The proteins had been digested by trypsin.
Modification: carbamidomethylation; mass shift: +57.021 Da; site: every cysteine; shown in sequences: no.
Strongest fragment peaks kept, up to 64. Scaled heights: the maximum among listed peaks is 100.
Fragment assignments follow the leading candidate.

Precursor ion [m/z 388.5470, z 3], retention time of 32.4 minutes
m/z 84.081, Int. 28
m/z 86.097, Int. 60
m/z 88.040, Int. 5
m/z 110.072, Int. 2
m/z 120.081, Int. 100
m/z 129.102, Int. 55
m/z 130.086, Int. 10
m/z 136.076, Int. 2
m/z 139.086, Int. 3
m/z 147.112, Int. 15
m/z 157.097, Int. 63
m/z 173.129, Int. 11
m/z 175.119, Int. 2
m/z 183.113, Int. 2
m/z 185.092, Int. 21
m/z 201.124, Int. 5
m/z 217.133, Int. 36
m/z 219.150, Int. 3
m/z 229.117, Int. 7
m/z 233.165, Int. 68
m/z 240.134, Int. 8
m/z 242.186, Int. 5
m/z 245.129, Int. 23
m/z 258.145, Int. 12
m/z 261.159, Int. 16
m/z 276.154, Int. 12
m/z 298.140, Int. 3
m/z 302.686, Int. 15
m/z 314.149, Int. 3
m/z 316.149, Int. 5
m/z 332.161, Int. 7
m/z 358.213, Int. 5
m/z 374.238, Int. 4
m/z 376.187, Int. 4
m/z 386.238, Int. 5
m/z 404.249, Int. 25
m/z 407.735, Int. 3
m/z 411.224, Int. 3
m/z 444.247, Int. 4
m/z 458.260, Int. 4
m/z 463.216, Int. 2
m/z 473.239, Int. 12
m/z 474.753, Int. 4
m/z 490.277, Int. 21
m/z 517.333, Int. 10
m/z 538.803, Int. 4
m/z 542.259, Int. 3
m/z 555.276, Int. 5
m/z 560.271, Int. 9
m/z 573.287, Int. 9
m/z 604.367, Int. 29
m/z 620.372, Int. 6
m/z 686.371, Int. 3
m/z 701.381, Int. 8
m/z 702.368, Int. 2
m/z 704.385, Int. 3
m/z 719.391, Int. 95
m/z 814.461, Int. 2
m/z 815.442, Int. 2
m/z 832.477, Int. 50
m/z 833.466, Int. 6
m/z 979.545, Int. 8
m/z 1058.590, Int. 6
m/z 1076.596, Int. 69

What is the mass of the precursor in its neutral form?
Applying (m/z − 1.00728) × 3 yields 1162.619 Da.

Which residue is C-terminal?
Lysine [K].

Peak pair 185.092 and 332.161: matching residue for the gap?
The two peaks differ by 147.069; this matches phenylalanine (F), residue mass 147.068.

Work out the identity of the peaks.
84.08	imm K-NH3
86.10	imm L/I
88.04	imm D
120.08	imm F
129.10	y1-H2O
130.09	y1-NH3
147.11	y1
157.10	a2
173.13	SL-CO internal
183.11	SL-H2O internal
185.09	b2
201.12	SL internal
217.13	PF-CO internal
229.12	LD internal
233.17	FL-CO internal
242.19	LK internal
245.13	PF internal
258.15	y2-H2O
261.16	FL internal
276.15	y2
298.14	LDS-H2O internal
302.69	y5^2
314.15	b3-H2O
316.15	LDS internal
332.16	b3
358.21	PFL internal
376.19	FLD internal
386.24	y3-H2O
404.25	y3
407.74	y7-H2O^2
444.25	DSLK internal
458.26	SLKE internal
463.22	FLDS internal
473.24	PFLD internal
490.28	y8^2
517.33	y4
538.80	y9^2
542.26	b5-H2O
560.27	b5
604.37	y5
701.38	y6-H2O
702.37	y6-NH3
719.39	y6
814.46	y7-H2O
815.44	y7-NH3
832.48	y7
979.55	y8
1058.59	y9-H2O
1076.60	y9

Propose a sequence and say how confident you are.
SPFLDSLKEK
Confidence: 0.99
Alternatives: n/a

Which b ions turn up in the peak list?
b2, b3 and b5.

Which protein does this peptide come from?
Histidine kinase/HSP90-like ATPase domain-containing protein (SMACR_04445, A0A8S8ZWW4), residues 484 to 493.